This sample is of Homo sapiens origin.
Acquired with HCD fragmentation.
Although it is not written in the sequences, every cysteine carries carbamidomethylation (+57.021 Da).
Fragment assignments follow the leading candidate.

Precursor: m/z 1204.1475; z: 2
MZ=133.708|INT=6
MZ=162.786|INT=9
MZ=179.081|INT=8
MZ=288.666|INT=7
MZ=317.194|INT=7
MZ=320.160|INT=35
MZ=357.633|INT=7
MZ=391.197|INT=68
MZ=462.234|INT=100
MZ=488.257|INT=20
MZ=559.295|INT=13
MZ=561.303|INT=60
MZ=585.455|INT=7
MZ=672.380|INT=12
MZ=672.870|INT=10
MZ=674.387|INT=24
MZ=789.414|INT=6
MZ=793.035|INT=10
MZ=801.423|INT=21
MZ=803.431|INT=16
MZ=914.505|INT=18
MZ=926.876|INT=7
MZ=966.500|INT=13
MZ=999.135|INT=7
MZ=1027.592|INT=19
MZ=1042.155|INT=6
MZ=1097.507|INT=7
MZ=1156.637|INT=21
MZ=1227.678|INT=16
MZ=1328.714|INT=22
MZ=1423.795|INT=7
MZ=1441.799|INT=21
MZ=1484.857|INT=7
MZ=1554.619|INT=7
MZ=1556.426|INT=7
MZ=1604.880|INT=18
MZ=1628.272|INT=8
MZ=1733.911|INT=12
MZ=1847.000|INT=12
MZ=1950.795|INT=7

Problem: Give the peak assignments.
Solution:
| m/z | ion |
|---|---|
| 317.194 | y3 +AAR |
| 488.257 | y5 +GN |
| 559.295 | y6 +A |
| 672.380 | y7 +L |
| 801.423 | y8 +E |
| 914.505 | y9 +L |
| 1027.592 | y10 +I |
| 1156.637 | y11 +E |
| 1227.678 | y12 +A |
| 1328.714 | y13 +T |
| 1441.799 | y14 +L |
| 1604.880 | y15 +Y |
| 1733.911 | y16 +E |
| 1847.000 | y17 +L |
| 320.160 | b2 +[Carbamyl]-YL |
| 391.197 | b3 +A |
| 462.234 | b4 +A |
| 561.303 | b5 +V |
| 674.387 | b6 +L |
| 803.431 | b7 +E |
| 966.500 | b8 +Y |
| 1423.795 | y14-H2O |
| 179.081 | a1 |

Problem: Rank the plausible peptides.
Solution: [Carbamyl]-YLAAVLEYLTAEILELAGNAAR (near certain, 99%)

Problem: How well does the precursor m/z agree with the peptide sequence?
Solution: theoretical_mz=1204.1470; error=+0.4 ppm.

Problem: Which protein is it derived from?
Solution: Histone H2A type 1-B/E (H2AC4, P04908), residues 51 to 72 (other genes whose proteins hold it: 9).

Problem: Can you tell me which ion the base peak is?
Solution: The peak at m/z 462.234 is the ion b4, which here means the first 4 residues (YLAA), charge 1+.

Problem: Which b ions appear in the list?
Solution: b2, b3, b4, b5, b6, b7 and b8.